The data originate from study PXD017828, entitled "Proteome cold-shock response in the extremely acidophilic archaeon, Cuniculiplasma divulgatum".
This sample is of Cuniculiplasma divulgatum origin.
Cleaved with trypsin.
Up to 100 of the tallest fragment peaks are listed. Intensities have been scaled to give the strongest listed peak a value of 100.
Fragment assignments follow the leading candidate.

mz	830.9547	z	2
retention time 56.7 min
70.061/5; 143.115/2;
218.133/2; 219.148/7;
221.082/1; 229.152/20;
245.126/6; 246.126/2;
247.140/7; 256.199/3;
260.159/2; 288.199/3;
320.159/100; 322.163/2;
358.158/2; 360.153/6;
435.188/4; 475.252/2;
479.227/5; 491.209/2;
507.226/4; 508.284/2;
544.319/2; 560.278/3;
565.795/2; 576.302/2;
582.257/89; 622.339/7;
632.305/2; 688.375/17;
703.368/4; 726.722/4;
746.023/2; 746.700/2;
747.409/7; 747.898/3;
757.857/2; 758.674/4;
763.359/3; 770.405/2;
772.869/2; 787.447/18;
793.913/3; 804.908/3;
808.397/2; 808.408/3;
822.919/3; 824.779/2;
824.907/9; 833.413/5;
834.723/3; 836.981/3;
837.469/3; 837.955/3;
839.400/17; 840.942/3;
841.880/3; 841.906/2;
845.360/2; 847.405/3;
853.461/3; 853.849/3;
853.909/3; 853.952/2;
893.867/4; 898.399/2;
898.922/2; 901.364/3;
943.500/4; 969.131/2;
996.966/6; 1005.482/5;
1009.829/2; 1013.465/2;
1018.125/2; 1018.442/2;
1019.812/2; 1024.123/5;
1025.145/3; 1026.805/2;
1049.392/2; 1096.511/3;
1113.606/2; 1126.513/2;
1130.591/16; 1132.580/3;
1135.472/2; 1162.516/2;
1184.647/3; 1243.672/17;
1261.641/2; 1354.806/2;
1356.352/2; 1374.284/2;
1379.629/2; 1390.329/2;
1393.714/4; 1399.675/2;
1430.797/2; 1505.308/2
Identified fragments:
943.500 → y10
1184.647 → y13
1113.606 → y12
Likeliest peptide: TYVIAGIGPGQGLSTAR (confidence 0.60)
Observed mass: 1659.895 Da